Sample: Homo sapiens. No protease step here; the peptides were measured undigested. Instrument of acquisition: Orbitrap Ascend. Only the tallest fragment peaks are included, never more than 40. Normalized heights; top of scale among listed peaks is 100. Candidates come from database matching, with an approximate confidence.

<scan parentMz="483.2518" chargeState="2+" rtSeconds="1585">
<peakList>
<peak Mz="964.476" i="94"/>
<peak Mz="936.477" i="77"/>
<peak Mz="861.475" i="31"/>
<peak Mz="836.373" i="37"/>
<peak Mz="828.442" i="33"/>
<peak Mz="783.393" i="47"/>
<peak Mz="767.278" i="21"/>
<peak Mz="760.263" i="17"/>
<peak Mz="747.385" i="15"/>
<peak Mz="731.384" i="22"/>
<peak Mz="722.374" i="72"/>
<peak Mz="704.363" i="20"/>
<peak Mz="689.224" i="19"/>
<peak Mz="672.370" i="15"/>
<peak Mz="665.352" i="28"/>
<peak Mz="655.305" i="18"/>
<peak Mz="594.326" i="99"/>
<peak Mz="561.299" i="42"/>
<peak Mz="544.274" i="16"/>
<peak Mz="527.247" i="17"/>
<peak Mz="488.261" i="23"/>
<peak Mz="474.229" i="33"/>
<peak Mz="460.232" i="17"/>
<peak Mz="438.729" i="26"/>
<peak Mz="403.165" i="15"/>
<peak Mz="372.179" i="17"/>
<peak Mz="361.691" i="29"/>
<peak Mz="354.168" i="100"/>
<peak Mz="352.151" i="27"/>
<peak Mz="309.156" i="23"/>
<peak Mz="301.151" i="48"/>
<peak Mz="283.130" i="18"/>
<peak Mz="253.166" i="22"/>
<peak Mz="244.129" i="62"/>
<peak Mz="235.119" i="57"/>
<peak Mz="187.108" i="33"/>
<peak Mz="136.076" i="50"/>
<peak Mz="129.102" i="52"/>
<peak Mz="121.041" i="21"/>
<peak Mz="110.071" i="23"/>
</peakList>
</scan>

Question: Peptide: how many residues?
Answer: 10 amino acid residues.

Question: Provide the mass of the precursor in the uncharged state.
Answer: Taking the proton mass 1.00728 off the m/z and then multiplying by 2 gives 964.489 Da.

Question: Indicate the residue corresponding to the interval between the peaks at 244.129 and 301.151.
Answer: Observed 57.022, residue mass 57.021, matched to glycine (G).

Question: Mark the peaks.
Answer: H immonium = 110.071; b2 = 235.119; y3 = 244.129; y4 = 301.151; b3-H2O = 354.168; b7++ = 361.691; b3 = 372.179; b9++ = 438.729; y7 = 594.326; b6 = 665.352; b7-H2O = 704.363; b7 = 722.374; y8 = 731.384; y9 = 828.442

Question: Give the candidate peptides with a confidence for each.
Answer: HPHPPVGPGA
Match confidence: very high, 99%